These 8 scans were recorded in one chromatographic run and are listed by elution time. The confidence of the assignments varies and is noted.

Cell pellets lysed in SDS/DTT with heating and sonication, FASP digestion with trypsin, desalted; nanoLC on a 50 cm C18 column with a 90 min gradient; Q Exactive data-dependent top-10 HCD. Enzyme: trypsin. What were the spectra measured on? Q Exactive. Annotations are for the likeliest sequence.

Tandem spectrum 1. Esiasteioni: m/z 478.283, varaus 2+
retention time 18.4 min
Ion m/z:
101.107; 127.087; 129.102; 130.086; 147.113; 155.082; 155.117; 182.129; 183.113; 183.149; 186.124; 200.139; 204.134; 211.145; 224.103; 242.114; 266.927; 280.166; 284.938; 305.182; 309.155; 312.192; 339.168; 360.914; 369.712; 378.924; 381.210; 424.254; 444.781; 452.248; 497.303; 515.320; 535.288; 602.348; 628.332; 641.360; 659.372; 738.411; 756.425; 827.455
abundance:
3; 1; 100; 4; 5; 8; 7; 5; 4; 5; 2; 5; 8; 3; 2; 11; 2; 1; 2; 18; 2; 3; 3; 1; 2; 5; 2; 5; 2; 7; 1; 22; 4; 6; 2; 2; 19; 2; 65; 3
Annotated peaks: 147.113 y1+ | 204.134 y2+ | 305.182 y3+ | 515.320 y5+ | 602.348 y6+ | 659.372 y7+ | 756.425 y8+ | 827.455 y9+ | 200.139 b2+ | 129.102 y1-H2O+ | 130.086 y1-NH3+ | 186.124 y2-H2O+ | 497.303 y5-H2O+ | 641.360 y7-H2O+ | 738.411 y8-H2O+ | 369.712 y8-H2O++ | 182.129 b2-H2O+ | 183.113 b2-NH3+ | 280.166 b3-NH3+ | 101.107 a1+ | 127.087 int PG-CO | 155.082 int PG | 183.149 int PI-CO | 211.145 int PI | 224.103 int PGS-H2O | 242.114 int PGS | 312.192 int PIT | 339.168 int PGSP | 452.248 int PGSPI
Candidates, best first:
1) KAPGSPITGK (confidence 99%)
Monoisotopic mass: 954.5498 Da
Bonds covered: 8 of 9
Protein: Phosphate acetyltransferase (pta, A0A0B7GS72)

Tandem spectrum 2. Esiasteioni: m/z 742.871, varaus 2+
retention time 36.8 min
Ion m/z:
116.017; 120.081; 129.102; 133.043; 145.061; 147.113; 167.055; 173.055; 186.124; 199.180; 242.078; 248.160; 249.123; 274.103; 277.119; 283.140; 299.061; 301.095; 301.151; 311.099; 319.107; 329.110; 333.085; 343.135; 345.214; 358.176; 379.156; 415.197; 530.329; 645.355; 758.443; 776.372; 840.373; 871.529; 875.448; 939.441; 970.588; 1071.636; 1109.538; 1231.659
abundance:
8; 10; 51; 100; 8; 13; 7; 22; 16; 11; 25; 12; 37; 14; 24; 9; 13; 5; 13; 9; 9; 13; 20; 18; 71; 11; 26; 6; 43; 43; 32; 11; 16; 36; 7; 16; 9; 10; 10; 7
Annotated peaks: 147.113 y1+ | 840.373 y7+ | 939.441 y8+ | 1109.538 y10+ | 277.119 b2+ | 645.355 b6+ | 129.102 y1-H2O+ | 776.372 y7-CH4SO+ | 875.448 y8-CH4SO+ | 358.176 b3-H2O+ | 415.197 b4-H2O+ | 249.123 a2+ | 120.081 immonium F
Candidates, best first:
1) EFVGIVTSDKM[+15.9949]DK (confidence 80%)
2) EFVGLVTSDKM[+15.9949]DK (confidence 5%)
Further peaks fit a co-eluting peptide: DGC[+57.0215]SEGAC[+57.0215]GTC[+57.0215]TVLIDGKPTK, charge 3, m/z 742.67; its peaks: 173.055 b2+ | 248.160 y2+ | 333.085 b3+ | 345.214 y3+ | 530.329 y5+ | 970.588 y9+ | 1071.636 y10+ | 1231.659 y11+

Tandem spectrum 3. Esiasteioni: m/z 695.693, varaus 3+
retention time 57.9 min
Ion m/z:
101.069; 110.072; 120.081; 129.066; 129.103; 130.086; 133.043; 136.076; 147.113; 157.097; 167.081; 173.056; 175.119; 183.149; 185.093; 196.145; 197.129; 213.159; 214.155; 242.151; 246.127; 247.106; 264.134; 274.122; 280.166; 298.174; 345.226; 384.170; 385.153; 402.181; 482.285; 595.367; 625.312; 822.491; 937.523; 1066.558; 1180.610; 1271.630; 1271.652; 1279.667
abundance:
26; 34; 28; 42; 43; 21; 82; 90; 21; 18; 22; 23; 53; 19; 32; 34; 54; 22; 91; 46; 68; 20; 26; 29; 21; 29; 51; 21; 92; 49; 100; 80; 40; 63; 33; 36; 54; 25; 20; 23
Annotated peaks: 175.119 y1+ | 345.226 y3+ | 482.285 y4+ | 595.367 y5+ | 822.491 y7+ | 937.523 y8+ | 1066.558 y9+ | 1180.610 y10+ | 1279.667 y11+ | 242.151 b2+ | 402.181 b3+ | 384.170 b3-H2O+ | 385.153 b3-NH3+ | 625.312 b5-H2O+ | 101.069 a1+ | 214.155 a2+ | 246.127 int IC[+57.0215]-CO | 274.122 int IC[+57.0215] | 110.072 immonium H | 133.043 immonium C(cam) | 136.076 immonium Y
Candidates, best first:
1) QIC[+57.0215]LQYVNEDNILHAVR (confidence 99%)
Monoisotopic mass: 2084.0473 Da
Bonds covered: 11 of 16
Protein: Flagellar biosynthesis protein FlhA (flhA, A0A0B7H2X5)

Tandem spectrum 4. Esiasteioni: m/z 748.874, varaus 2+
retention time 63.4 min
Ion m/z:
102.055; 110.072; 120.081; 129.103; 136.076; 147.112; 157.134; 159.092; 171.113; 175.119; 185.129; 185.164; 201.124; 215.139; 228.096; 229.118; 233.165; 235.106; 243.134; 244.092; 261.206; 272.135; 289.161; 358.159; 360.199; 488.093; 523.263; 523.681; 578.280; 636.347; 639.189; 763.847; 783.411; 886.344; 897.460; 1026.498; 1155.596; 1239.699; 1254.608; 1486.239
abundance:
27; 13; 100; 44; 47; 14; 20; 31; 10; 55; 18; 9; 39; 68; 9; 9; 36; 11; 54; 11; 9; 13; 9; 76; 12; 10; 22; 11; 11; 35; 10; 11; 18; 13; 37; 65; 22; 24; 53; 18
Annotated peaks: 175.119 y1+ | 289.161 y2+ | 360.199 y3+ | 523.263 y4+ | 636.347 y5+ | 783.411 y6+ | 897.460 y7+ | 1026.498 y8+ | 1254.608 y10+ | 243.134 b2+ | 358.159 b3+ | 272.135 y2-NH3+ | 215.139 a2+ | 201.124 int DI-CO | 229.118 int DI | 235.106 int YA | 244.092 int EN | 102.055 immonium E | 120.081 immonium F | 136.076 immonium Y
Candidates, best first:
1) LEDIENFIYANR (confidence 99%)
Monoisotopic mass: 1495.7307 Da
Bonds covered: 10 of 11

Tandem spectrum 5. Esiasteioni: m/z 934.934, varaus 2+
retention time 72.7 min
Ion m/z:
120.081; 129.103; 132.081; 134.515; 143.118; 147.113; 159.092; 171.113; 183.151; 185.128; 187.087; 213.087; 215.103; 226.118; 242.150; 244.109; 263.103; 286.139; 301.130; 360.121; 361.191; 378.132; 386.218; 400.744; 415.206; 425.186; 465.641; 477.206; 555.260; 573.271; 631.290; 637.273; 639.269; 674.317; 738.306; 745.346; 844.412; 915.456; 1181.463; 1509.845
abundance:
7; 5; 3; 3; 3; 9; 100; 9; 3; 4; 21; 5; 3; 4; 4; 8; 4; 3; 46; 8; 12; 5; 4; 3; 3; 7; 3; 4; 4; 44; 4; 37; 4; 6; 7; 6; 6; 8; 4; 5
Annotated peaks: 147.113 y1+ | 425.186 y3+ | 637.273 y5+ | 738.306 y6+ | 301.130 b3+ | 129.103 y1-H2O+ | 361.191 y3-CH4SO+ | 573.271 y5-CH4SO+ | 674.317 y6-CH4SO+ | 915.456 y9-CH4SO+ | 143.118 int VA-CO | 171.113 int VA | 213.087 int PD | 215.103 int DV | 242.150 int AVA | 244.109 int GW | 263.103 int DF | 286.139 int DVA | 360.121 int PDM[+15.9949] | 378.132 int DFD | 120.081 immonium F | 159.092 immonium W
Candidates, best first:
1) GGWLDFDVAVATPDM[+15.9949]MK (confidence 45%)
2) GGWLDFDVAVATPDMM[+15.9949]K (confidence 45%)
Protein: Large ribosomal subunit protein uL1 (rplA, A0A0B7GTZ5)

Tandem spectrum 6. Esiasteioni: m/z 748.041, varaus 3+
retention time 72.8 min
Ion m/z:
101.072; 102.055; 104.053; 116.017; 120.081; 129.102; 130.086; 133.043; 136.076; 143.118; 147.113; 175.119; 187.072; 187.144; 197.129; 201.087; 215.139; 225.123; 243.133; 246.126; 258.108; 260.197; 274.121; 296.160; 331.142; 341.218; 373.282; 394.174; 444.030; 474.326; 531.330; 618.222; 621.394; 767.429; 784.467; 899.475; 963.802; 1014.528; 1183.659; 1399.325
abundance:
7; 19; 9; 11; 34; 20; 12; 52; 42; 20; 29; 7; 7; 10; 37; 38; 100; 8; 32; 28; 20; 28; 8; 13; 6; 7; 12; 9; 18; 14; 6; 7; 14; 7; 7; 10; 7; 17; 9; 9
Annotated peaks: 147.113 y1+ | 260.197 y2+ | 373.282 y3+ | 187.144 y3++ | 474.326 y4+ | 621.394 y5+ | 784.467 y6+ | 899.475 y7+ | 243.133 b2+ | 129.102 y1-H2O+ | 130.086 y1-NH3+ | 767.429 y6-NH3+ | 225.123 b2-H2O+ | 296.160 b3-H2O+ | 102.055 a1+ | 215.139 a2+ | 187.072 int EG | 201.087 int AE | 246.126 int LC[+57.0215]-CO | 258.108 int AEG | 274.121 int LC[+57.0215] | 331.142 int GLC[+57.0215] | 101.072 immonium Q | 120.081 immonium F | 133.043 immonium C(cam) | 136.076 immonium Y
Candidates, best first:
1) ELAEGLC[+57.0215]LTNQNDYFTLLK (confidence 90%)
Monoisotopic mass: 2241.0987 Da
Bonds covered: 8 of 18

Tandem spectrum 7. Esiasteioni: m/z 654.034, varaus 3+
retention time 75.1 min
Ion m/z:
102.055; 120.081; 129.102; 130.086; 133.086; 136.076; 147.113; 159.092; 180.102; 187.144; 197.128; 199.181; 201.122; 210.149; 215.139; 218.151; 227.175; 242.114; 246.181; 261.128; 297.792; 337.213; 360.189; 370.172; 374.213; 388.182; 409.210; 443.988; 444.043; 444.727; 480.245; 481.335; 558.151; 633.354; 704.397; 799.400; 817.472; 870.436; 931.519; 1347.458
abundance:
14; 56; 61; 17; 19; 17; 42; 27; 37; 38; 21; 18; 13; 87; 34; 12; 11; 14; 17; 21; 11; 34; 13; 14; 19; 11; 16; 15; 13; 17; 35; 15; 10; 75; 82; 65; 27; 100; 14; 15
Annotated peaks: 147.113 y1+ | 246.181 y2+ | 633.354 y7+ | 704.397 y8+ | 817.472 y9+ | 261.128 b2+ | 374.213 b3+ | 129.102 y1-H2O+ | 130.086 y1-NH3+ | 201.122 y4-NH3++ | 197.128 b2-CH4SO+ | 799.400 b7-H2O+ | 870.436 b8-H2O+ | 199.181 int LL-CO | 227.175 int LL
Candidates, best first:
1) IM[+15.9949]LLNDTAAALLAGASTAVK (confidence 90%)
Monoisotopic mass: 1959.0711 Da
Bonds covered: 7 of 19
Protein: Hexokinase (FUT82_04650, A0A0B7GQK8)

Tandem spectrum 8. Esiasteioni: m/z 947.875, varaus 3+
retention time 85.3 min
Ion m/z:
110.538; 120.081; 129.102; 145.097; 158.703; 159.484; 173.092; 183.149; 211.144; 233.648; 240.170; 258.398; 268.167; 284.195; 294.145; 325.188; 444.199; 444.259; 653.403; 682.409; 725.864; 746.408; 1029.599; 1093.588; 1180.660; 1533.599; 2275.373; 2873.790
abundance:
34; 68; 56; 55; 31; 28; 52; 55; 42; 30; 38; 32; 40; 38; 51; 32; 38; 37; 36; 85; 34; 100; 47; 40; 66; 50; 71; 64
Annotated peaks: 294.145 y2+ | 325.188 y5++ | 746.408 y6+ | 1093.588 y9+ | 173.092 b2+ | 129.102 y1-H2O+ | 682.409 y6-CH4SO+ | 1029.599 y9-CH4SO+ | 268.167 b3-H2O+ | 1180.660 b11-H2O+ | 145.097 a2+ | 284.195 int IGI | 120.081 immonium F
Candidates, best first:
1) TAISNLDILKEPGIGIIFSLPIIEM[+15.9949]K (confidence 60%)
2) other (confidence 40%)